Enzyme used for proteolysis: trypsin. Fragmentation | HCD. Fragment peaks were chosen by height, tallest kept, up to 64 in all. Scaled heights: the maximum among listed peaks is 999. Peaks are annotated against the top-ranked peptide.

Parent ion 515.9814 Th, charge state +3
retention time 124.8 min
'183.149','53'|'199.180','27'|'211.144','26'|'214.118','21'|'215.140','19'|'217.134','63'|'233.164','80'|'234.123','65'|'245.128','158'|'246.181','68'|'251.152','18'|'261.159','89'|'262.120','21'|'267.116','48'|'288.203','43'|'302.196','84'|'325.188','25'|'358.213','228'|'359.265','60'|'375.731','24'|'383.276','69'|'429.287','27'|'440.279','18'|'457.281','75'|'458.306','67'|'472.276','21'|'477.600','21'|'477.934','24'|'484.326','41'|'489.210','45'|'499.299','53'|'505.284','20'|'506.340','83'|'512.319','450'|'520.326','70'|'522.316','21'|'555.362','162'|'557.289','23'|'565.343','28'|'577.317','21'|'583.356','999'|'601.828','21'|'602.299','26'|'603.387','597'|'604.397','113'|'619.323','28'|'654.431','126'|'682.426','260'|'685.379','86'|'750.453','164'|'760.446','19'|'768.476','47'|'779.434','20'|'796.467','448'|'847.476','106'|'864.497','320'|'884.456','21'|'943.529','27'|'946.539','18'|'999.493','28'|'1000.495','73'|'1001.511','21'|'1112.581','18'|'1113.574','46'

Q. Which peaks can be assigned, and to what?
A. 214.118 = int(VN) | 217.134 = int(FP-CO) | 233.164 = int(FL-CO) | 234.123 = int(NF-CO) | 245.128 = int(FP) | 246.181 = y2 | 261.159 = int(FL) | 262.120 = int(NF) | 302.196 = y5(2+) | 358.213 = int(PFL) | 359.265 = y3 | 375.731 = y6(2+) | 383.276 = b3 | 457.281 = int(PFLV) | 472.276 = b8(2+) | 484.326 = a4 | 505.284 = int(FPFL) | 512.319 = b4 | 555.362 = a5 | 565.343 = b5-H2O | 583.356 = b5 | 603.387 = y5 | 654.431 = a6 | 682.426 = b6 | 750.453 = y6 | 768.476 = a7 | 779.434 = b7-NH3 | 796.467 = b7 | 847.476 = y7-NH3 | 864.497 = y7 | 943.529 = b8 | 946.539 = y8-NH3

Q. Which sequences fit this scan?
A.
#1 RILQ(+0.98)AVNFPFLVK (0.99)

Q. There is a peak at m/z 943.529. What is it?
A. m/z 943.529 is labelled b8, which refers to the first 8 residues (RILQAVNF), charge 1+.

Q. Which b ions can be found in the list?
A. b3, b4, b5, b6, b7 and b8.